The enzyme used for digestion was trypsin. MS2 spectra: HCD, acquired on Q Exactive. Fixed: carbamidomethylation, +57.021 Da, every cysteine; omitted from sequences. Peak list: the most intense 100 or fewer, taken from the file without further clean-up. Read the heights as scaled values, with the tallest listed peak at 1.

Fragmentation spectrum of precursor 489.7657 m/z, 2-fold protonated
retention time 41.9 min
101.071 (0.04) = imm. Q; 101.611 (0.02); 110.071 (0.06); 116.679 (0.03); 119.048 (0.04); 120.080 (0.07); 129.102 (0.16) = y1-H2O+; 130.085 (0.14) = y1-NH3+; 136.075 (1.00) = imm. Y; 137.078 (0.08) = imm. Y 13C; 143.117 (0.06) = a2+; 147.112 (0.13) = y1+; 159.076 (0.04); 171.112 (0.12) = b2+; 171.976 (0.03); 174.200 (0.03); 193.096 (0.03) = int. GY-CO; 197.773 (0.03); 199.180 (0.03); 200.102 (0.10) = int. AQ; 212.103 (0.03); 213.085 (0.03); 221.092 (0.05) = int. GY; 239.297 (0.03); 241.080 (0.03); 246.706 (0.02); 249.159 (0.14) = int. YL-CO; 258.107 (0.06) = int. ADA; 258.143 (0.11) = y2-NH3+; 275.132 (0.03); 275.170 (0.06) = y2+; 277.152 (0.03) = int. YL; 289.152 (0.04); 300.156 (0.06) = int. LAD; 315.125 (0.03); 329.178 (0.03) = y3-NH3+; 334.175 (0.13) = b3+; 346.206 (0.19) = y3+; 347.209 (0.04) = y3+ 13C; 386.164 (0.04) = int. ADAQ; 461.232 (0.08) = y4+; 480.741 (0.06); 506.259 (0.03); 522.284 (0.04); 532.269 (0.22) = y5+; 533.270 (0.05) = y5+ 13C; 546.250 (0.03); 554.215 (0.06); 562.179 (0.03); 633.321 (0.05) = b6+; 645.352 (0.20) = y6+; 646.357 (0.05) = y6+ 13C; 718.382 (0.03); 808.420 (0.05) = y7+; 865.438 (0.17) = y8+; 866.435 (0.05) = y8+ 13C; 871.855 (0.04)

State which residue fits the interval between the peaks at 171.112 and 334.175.
Between the peaks lies a gap of 163.063, matching tyrosine (Y), for which the residue mass is 163.063.

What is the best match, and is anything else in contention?
LGYLADAQK, 0.99